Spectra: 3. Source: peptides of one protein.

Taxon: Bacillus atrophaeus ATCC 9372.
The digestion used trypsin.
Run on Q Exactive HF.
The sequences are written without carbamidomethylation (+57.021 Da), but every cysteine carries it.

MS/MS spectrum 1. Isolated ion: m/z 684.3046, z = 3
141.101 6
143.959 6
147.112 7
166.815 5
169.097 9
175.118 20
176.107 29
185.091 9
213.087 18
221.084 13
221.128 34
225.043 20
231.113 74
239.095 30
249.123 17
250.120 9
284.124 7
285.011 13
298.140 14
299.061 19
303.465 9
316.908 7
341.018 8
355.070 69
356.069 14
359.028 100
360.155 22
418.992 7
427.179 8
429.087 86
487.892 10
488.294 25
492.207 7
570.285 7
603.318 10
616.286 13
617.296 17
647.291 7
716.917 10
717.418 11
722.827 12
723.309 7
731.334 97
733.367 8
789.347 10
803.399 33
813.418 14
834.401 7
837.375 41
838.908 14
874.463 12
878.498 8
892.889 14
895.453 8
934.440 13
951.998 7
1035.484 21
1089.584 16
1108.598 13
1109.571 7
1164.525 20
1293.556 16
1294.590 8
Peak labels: 175.118 y1 +R, 488.294 y4 +GQK, 603.318 y5 +D, 803.399 y7 +AE, 934.440 y8 +M, 1035.484 y9 +T, 1164.525 y10 +E, 647.291 y11^2 +E, 731.334 y13^2 +PA, 837.375 y15^2 +PD, 249.123 b2 +FT, 722.827 y13-NH3^2, 892.889 y16-H2O^2, 231.113 b2-H2O, 360.155 b3-H2O, 221.128 a2, 284.124 internal DPA, 298.140 internal PAE, 427.179 internal PAEE
Match: FTEPDPAEETMAEDGQKR - 99%

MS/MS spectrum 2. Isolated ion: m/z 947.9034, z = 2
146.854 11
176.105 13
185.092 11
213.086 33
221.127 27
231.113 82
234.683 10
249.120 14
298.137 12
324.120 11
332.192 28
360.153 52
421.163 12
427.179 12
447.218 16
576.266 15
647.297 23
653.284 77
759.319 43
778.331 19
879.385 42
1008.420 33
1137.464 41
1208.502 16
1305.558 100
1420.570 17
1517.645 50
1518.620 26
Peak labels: 332.192 y3 +GQK, 447.218 y4 +D, 576.266 y5 +E, 647.297 y6 +A, 778.331 y7 +M, 879.385 y8 +T, 1008.420 y9 +E, 1137.464 y10 +E, 1208.502 y11 +A, 1305.558 y12 +P, 653.284 y12^2, 1420.570 y13 +D, 1517.645 y14 +P, 759.319 y14^2, 249.120 b2 +FT, 231.113 b2-H2O, 360.153 b3-H2O, 221.127 a2, 185.092 internal PD-CO, 213.086 internal PD, 298.137 internal PAE, 427.179 internal PAEE
Match: FTEPDPAEETMAEDGQK - 99%

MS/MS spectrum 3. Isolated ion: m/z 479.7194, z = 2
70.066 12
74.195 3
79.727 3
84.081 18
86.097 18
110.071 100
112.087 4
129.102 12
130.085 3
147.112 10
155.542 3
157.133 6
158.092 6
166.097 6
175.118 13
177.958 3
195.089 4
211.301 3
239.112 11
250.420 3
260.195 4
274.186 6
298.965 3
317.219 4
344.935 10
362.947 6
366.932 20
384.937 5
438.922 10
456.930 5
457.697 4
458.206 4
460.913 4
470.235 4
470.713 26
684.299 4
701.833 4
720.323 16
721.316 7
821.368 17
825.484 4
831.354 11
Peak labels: 175.118 y1 +R, 720.323 y5, 821.368 y6 +T, 239.112 b2 +HT, 158.092 y1-NH3, 458.206 y3-NH3, 470.713 prec-H2O^2, 110.071 imm(H), 112.087 imm(R-NH3)
Match: HTNMNWR - 95%

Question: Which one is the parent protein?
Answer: Efflux transporter (BATR1942_10820, A0ABN3ZBB0).

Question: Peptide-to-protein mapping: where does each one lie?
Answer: HTNMNWR (214-220), FTEPDPAEETMAEDGQK (402-418), FTEPDPAEETMAEDGQKR (402-419).

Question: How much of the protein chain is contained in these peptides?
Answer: 25 of 430 residues; coverage 6%.